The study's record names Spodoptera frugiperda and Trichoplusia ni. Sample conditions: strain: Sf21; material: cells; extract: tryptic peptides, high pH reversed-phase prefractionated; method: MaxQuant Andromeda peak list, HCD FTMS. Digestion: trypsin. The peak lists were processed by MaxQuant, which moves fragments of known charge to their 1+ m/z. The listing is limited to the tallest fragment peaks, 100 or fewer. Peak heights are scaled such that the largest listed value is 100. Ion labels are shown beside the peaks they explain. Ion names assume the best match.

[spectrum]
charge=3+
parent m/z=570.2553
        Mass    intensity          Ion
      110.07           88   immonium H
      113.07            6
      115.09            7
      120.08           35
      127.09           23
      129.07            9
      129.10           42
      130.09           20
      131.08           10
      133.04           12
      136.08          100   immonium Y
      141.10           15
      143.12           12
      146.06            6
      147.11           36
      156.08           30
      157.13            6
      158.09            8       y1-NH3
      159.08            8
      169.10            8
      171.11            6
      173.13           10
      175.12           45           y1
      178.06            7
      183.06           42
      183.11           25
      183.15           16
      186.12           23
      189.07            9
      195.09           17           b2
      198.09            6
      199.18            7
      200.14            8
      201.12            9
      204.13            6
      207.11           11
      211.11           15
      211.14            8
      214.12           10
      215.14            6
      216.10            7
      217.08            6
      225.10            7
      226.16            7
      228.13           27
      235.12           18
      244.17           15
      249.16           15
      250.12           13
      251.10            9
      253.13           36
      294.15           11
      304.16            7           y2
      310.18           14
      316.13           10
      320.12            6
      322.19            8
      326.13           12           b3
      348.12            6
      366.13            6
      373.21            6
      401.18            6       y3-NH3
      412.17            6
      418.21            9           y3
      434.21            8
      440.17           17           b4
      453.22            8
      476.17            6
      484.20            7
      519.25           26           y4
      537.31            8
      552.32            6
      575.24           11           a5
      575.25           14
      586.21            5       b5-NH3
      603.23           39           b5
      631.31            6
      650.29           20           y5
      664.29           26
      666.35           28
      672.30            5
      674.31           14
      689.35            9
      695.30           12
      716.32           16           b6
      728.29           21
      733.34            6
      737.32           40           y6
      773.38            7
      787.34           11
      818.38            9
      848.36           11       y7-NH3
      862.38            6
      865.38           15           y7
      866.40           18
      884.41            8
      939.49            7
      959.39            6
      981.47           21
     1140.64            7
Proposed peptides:
* GHMNYLQQSMTNER [99%]
Modified residues: none
Mass error: -1.0 ppm
Matched intensity: 33%
Bond coverage: 12 of 13
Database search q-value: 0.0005
Order not fixed by the main ion series: G1-H2